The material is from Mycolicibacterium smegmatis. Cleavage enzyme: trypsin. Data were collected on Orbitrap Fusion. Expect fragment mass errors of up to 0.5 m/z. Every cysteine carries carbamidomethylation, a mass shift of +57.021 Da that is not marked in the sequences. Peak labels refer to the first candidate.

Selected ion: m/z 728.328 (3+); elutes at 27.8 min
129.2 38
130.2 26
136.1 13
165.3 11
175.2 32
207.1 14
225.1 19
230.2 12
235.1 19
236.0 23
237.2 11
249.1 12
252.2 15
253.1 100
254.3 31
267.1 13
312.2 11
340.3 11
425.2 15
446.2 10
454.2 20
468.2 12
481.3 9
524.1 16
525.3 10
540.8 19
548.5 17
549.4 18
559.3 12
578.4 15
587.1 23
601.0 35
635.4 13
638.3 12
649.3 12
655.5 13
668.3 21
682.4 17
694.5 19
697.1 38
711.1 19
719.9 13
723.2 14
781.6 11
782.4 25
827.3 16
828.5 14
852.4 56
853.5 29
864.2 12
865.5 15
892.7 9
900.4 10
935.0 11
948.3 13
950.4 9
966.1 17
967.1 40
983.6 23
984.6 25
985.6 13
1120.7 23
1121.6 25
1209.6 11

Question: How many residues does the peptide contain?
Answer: Residue count: 18.

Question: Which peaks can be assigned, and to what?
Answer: [(175.2, "y(1) +R"), (312.2, "y(2) +H"), (425.2, "y(3) +I"), (668.3, "y(5) +NE"), (781.6, "y(6) +L"), (852.4, "y(7) +A"), (983.6, "y(8) +M"), (1120.7, "y(9) +H"), (966.1, "y(16)++"), (253.1, "b(2) +DH"), (682.4, "b(6)"), (601.0, "b(10)++"), (235.1, "b(2)-H2O"), (225.1, "a(2)"), (454.2, "a(4)"), (468.2, "b(8)++ or b(12)+++"), (853.5, "y(7) isotope")]

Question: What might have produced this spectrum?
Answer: DHNDTVDHEHMALNEIHR
Probability correct: 99%

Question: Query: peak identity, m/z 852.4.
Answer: It is y(7) at m/z 852.4: the last 7 residues (ALNEIHR), charge 1+.

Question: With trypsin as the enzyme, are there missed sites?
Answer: No missed cleavages.

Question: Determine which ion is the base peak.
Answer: Peak m/z 253.1 -> b(2): the first 2 residues (DH), charge 1+.

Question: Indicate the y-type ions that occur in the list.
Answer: y1, y2, y3, y5, y6, y7, y8, y9 and y16.